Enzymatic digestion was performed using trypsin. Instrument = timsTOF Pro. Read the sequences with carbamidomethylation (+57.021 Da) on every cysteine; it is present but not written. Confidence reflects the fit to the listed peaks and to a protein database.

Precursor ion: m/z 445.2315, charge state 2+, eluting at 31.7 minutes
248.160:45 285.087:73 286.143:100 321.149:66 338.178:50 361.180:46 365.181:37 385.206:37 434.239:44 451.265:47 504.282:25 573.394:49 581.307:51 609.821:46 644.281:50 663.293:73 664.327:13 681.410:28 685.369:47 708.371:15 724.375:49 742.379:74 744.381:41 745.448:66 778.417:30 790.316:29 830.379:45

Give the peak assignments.
338.178 (y2); 434.239 (y3-NH3); 451.265 (y3); 581.307 (y4-NH3); 685.369 (y5); 724.375 (y6-H2O); 742.379 (y6)

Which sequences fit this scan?
FGSFIYR (98%)

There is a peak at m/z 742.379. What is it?
mz=742.379; ion=y6; description=the last 6 residues (GSFIYR), charge 1+

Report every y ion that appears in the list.
y2, y3, y5 and y6.

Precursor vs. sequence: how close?
The calculated value is m/z 445.2320, and the resulting error is -1.1 ppm.

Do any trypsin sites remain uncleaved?
No.